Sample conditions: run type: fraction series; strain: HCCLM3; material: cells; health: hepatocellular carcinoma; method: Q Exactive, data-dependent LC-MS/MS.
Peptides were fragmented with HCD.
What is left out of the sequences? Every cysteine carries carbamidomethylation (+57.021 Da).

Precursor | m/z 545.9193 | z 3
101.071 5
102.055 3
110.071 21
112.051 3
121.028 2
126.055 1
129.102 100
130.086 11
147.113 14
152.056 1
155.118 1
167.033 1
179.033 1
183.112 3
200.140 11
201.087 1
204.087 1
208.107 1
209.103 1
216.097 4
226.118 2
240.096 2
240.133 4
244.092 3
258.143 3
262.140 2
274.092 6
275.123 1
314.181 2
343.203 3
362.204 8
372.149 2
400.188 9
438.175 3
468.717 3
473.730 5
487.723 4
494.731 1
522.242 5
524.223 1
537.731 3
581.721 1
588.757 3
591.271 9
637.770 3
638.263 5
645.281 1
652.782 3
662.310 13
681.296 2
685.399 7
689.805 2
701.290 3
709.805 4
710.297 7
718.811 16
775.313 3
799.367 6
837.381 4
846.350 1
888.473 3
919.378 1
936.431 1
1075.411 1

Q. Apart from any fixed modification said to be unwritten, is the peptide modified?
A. No, there is none to report.

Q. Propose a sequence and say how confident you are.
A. AKNEQEHHAGGDSQK (99%)

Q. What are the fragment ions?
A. immonium Q 101.071; immonium E 102.055; immonium H 110.071; y1-H2O 129.102; y1-NH3 130.086; y1 147.113; b2-NH3 183.112; b2 200.140; internal HA 209.103; internal SQ 216.097; internal NE 244.092; y2-NH3 258.143; internal HH 275.123; b3 314.181; y3 362.204; internal NEQ 372.149; y8++ 400.188; y9++ 468.717; b8++ 487.723; y14+++ 522.242; y11-NH3++ 588.757; y6 591.271; b12++ 637.770; y7-NH3 645.281; y12-H2O++ 652.782; y7 662.310; b13++ 681.296; y13-H2O++ 709.805; y13-NH3++ 710.297; y13++ 718.811; y8 799.367; b7 837.381; y9 936.431